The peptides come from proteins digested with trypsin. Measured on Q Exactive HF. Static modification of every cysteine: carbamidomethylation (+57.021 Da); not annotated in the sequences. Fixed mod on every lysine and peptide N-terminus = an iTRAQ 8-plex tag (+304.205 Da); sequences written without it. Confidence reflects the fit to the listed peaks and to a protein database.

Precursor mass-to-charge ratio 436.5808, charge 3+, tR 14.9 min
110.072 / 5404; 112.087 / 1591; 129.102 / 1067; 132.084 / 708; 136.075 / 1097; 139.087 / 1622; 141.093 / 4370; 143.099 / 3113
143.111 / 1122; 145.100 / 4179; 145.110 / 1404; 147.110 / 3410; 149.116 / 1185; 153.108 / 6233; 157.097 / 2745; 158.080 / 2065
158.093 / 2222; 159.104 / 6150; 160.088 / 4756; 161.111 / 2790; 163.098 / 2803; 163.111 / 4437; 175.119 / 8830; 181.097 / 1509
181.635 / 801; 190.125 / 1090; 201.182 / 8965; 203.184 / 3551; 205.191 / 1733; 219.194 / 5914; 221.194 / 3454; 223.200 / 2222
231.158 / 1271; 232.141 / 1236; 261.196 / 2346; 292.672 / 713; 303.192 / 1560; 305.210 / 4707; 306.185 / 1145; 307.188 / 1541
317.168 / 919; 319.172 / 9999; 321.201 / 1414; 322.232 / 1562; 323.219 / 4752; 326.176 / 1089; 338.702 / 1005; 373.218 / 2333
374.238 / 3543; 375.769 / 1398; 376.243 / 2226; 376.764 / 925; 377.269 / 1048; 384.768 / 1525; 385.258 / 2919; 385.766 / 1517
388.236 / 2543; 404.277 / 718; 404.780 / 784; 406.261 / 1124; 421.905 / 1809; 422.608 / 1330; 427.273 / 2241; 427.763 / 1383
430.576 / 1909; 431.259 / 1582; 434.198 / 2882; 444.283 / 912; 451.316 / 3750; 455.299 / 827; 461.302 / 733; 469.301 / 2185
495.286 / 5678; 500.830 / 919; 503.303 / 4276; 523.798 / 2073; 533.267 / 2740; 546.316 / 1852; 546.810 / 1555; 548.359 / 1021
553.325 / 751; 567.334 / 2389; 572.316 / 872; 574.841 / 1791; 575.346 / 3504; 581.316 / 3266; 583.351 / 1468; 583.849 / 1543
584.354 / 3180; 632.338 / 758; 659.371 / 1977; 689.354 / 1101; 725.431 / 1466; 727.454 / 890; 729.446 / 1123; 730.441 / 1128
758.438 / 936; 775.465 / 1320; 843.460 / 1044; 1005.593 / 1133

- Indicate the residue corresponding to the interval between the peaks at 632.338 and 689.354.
  Here the gap is 57.016, a match for glycine (G) with its residue mass of 57.021.

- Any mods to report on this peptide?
  No, there is none to report.

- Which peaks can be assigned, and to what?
  112.087 R-NH3 immonium | 158.093 y1-NH3 | 160.088 y3(2+) | 175.119 y1 | 231.158 b1(2+) | 305.210 intact tag | 319.172 y3 | 338.702 b4(2+) | 388.236 b5(2+) | 430.576 parent-H2O(3+) | 434.198 y4 | 495.286 b7(2+) | 523.798 b8(2+) | 533.267 y5 | 632.338 y6 | 659.371 b4-NH3 | 689.354 y7 | 758.438 b5-NH3 | 775.465 b5

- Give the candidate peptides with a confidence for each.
  RGTGVVDGSR
Confidence: 99%

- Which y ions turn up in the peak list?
  y1, y3, y4, y5, y6 and y7.

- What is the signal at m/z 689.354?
  The signal at m/z 689.354 is annotated y7: the last 7 residues (GVVDGSR), charge 1+.